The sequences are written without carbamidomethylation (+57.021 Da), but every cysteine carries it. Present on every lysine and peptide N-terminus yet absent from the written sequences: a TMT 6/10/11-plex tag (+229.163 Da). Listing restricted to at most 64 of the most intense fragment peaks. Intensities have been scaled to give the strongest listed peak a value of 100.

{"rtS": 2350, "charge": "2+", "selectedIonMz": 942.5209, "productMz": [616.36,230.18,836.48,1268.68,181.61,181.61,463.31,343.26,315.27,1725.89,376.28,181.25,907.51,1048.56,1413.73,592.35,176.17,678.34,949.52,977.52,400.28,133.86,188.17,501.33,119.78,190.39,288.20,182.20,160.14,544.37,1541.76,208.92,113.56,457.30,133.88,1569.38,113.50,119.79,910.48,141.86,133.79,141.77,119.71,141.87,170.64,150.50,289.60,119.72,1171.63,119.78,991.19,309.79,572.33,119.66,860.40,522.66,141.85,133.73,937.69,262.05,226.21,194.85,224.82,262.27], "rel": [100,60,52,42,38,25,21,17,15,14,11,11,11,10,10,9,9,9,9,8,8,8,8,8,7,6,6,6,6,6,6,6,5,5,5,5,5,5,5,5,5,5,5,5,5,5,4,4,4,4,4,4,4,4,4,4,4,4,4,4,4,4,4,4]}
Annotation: 376.28 [y1 +K], 463.31 [y2 +S], 592.35 [y3 +E], 836.48 [y5 +PF], 907.51 [y6 +A], 1171.63 [y8 +TY], 1268.68 [y9 +P], 1541.76 [y12 +GTD], 343.26 [b1 +I], 400.28 [b2 +G], 501.33 [b3 +T], 616.36 [b4 +D], 977.52 [b7 +PTY], 1048.56 [b8 +A], 315.27 [a1], 949.52 [a7]
Sequence: IGTDPTYAPFESK (confidence 0.99)
Monoisotopic mass: 1883.0082 Da | Cleavages seen: 10 of 12 | Protein: Histidine-binding periplasmic protein (hisJ, P0AEU2) | Residues: 30-42 | Taxon: Escherichia coli | Stretches of unproven order: T6-Y7, P9-F10

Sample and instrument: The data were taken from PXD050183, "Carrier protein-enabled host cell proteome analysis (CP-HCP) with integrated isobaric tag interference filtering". Sample organism: Escherichia coli. Experimental condition: strain: DH5-alpha; material: cell lysate digest; medium: LB broth. For digestion, trypsin was used. Mass spectrometer Orbitrap Fusion, fragmentation HCD.